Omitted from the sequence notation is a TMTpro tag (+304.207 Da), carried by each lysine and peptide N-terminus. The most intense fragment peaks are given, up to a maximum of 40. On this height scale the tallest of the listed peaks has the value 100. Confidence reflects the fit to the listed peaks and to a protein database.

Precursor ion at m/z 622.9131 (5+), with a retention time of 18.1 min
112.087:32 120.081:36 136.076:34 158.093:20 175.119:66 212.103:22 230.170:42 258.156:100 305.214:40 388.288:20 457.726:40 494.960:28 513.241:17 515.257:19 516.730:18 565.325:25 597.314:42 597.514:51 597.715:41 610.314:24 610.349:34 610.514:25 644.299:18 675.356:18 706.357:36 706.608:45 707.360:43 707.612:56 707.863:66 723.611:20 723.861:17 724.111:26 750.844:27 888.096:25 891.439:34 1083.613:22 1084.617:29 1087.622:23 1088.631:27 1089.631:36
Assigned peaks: 258.16 [y2-CH4SO], 175.12 [y1], 305.21 [intact tag], 120.08 [imm F], 136.08 [imm Y], 112.09 [imm R-NH3], 494.96 [b7(3+)], 565.33 [b9(3+)], 158.09 [y1-NH3], 515.26 [y4-CH4SO], 644.30 [y5-CH4SO]
Best candidate: RQQEGFKPNYM(+15.99)ENREQEM(+15.99)R 0.60; something unlisted 0.40
Neutral mass: 3109.529 Da

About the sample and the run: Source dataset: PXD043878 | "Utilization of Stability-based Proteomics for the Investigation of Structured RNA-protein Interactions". Organism(s): Homo sapiens. Experimental condition: strain: LNCaP; material: nuclear lysate. The protease used was trypsin. Mass spectrometer: Orbitrap Exploris 480. Fragmentation method: HCD.